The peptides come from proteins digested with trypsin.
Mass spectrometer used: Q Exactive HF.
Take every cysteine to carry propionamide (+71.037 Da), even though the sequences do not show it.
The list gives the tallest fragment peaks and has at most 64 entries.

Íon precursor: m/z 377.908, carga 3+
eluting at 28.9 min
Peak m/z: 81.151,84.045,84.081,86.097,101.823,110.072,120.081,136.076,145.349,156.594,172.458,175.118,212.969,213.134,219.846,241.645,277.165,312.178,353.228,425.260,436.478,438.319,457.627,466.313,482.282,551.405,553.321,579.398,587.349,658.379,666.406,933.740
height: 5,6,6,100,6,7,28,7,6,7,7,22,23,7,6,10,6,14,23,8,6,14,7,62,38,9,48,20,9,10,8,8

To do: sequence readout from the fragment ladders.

Precursor at m/z 377.908 and 3+, hence neutral mass 1130.702 Da.

y series, read from the C-terminus, starting from water plus a proton (19.018):
y1 175.118: +156.100 = R
y2 312.178: +137.060 = H
y3 425.260: +113.082 = L/I
y4 482.282: +57.022 = G
y5 553.321: +71.039 = A
y6 666.406: +113.085 = L/I
What is left from the last y ion to MH+: 465.30 = a stretch of undetermined residues

We read the b series from the N-terminus, starting from a proton (1.007):
b? 353.228: +352.221 = a stretch of undetermined residues
b? 466.313: +113.085 = L/I
b? 579.398: +113.085 = L/I

These steps get as far as (352.221 Da)LLAGLHR, leaving the gaps open. L stands for leucine or isoleucine, which have the same mass.

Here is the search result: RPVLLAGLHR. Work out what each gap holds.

352.221 Da is RPV, whose residues add up to 352.222.
Calculated mass 1130.704 Da; observed 1130.702 Da.

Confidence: almost certain
Assignments: 175.118 (y1), 312.178 (y2), 156.594 (y2 2+), 425.260 (y3), 213.134 (y3 2+), 482.282 (y4), 241.645 (y4 2+), 553.321 (y5), 277.165 (y5 2+), 666.406 (y6), 353.228 (b3), 466.313 (b4), 579.398 (b5), 438.319 (a4), 551.405 (a5), 86.097 (immonium L/I), 110.072 (immonium H)